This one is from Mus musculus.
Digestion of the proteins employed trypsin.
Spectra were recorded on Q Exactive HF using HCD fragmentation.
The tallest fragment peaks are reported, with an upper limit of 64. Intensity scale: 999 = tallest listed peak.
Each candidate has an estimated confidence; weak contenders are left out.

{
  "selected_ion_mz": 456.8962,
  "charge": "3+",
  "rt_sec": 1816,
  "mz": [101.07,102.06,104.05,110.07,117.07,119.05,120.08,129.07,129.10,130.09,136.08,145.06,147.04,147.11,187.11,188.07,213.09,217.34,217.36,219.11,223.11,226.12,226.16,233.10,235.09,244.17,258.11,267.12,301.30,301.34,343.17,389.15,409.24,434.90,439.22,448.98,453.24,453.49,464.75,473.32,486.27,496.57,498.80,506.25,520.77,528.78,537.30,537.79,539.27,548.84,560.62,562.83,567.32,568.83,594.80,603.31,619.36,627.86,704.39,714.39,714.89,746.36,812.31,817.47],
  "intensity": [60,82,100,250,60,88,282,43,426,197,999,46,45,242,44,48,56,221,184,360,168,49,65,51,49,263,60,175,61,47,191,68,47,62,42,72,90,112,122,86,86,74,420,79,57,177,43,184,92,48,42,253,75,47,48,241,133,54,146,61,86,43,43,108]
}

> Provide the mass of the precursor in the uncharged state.
Take the m/z, subtract 1.00728, multiply what remains by 3, and you get 1367.667 Da.

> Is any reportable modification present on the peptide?
The answer is no.

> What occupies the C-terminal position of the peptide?
K, that is, lysine.

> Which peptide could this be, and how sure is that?
YMEQLHRYTK [confident]

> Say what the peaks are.
* 136.08 = Y immonium
* 129.10 = y1-H2O
* 110.07 = H immonium
* 147.11 = y1
* 603.31 = y9++
* 130.09 = y1-NH3
* 537.79 = y8++
* 528.78 = y8-H2O++
* 267.12 = a2
* 704.39 = y5
* 464.75 = y7-NH3++
* 817.47 = y6
* 104.05 = M immonium
* 102.06 = E immonium
* 567.32 = y4
* 389.15 = int(MEQ)
* 101.07 = Q immonium
* 594.80 = y9-NH3++
* 409.24 = y6++